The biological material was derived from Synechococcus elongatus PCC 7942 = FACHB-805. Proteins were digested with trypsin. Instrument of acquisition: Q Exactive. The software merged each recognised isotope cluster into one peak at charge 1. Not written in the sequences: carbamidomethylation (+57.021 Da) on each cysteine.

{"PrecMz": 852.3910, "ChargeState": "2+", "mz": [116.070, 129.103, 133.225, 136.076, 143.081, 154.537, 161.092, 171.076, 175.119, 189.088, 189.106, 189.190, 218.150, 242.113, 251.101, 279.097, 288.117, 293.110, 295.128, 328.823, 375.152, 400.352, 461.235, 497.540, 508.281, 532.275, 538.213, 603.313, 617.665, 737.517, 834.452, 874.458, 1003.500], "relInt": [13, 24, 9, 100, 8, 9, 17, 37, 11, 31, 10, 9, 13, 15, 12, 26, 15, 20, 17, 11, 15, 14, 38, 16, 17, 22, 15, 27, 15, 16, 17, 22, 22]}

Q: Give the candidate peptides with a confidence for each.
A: STADYYEATVAAGADAK (prob. 99%)

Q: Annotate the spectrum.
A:
- 136.076: Imm-Y
- 461.235: y5
- 171.076: b2-H2O
- 189.088: b2
- 603.313: y7
- 279.097: internal DY
- 129.103: y1-H2O
- 874.458: y10
- 1003.500: y11
- 532.275: y6
- 161.092: a2
- 538.213: b5
- 242.113: b3-H2O
- 288.117: internal TAD
- 375.152: b4
- 218.150: y2
- 251.101: internal DY-CO
- 143.081: internal AA

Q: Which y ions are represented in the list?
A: y2, y5, y6, y7, y10 and y11.